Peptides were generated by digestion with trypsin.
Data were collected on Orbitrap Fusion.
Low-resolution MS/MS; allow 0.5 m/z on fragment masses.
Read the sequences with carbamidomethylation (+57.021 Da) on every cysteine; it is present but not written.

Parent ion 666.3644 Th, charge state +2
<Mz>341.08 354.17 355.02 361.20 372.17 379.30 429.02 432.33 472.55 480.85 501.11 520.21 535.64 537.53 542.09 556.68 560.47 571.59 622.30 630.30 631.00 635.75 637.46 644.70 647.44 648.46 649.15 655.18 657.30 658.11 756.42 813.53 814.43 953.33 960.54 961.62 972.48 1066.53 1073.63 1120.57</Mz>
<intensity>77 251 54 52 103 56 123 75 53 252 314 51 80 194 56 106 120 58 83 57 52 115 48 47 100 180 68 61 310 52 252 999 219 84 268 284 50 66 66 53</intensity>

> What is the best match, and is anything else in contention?
#1 EEIFGPVQAITK 99%

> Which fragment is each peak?
813.53 = y8; 501.11 = b4-18; 657.30 = precursor-18^2; 960.54 = y9; 480.85 = y9^2; 756.42 = y7; 354.17 = b3-18; 814.43 = y8 13C; 537.53 = y10^2; 560.47 = y5; 372.17 = b3; 432.33 = y4; 1073.63 = y10; 1066.53 = b10-18; 655.18 = b6-18; 355.02 = b3-18 13C; 361.20 = y3

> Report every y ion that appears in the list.
y3, y4, y5, y7, y8, y9 and y10.

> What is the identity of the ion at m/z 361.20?
m/z 361.20 is y3: the last 3 residues (ITK), charge 1+.

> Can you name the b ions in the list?
b3.

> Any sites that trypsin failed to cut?
No.